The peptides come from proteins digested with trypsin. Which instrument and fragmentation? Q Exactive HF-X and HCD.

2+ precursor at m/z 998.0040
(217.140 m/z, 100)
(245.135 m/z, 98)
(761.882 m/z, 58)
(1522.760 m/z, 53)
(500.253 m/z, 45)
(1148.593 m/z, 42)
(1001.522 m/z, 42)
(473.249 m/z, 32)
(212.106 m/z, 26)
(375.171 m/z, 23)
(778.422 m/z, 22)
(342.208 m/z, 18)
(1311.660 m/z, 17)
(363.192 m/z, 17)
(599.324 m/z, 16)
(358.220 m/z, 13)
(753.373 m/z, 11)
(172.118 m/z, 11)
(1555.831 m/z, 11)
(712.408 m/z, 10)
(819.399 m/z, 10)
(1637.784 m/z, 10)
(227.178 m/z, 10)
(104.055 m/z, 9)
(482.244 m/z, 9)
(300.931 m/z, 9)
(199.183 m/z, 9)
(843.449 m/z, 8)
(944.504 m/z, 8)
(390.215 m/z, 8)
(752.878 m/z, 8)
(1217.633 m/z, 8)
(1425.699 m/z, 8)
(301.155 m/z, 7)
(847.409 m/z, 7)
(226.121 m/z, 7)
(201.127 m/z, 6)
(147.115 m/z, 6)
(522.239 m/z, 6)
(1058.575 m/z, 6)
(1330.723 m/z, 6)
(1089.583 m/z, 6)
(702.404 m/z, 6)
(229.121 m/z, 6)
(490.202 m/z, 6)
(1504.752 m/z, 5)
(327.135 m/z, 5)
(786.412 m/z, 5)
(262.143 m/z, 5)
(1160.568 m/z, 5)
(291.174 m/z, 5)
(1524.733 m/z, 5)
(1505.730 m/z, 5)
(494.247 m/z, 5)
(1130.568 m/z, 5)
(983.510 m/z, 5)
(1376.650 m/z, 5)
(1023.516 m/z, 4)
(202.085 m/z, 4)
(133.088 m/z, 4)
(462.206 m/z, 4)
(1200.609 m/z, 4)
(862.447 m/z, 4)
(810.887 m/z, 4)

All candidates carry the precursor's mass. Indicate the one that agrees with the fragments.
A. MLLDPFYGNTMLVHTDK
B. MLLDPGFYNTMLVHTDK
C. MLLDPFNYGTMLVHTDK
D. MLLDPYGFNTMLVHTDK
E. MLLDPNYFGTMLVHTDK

E. Totals of matched b and y ions: 16 for A, 16 for B, 17 for C, 16 for D and 20 for E.

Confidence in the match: 99%
Peaks accounted for:
mz,ion
147.115,y1
262.143,y2
363.192,y3
500.253,y4
599.324,y5
712.408,y6
843.449,y7
944.504,y8
1001.522,y9
1148.593,y10
1311.660,y11
1425.699,y12
1522.760,y13
761.882,y13(2+)
1637.784,y14
819.399,y14(2+)
245.135,b2
358.220,b3
473.249,b4
847.409,b7
482.244,y4-H2O
983.510,y9-H2O
1504.752,y13-H2O
1505.730,y13-NH3
752.878,y13-H2O(2+)
753.373,y13-NH3(2+)
810.887,y14-NH3(2+)
217.140,a2
199.183,internal-LL-CO
201.127,internal-LD-CO
212.106,internal-PN
227.178,internal-LL
229.121,internal-LD
327.135,internal-DPN
342.208,internal-LLD
375.171,internal-PNY
490.202,internal-DPNY
522.239,internal-PNYF
104.055,immonium M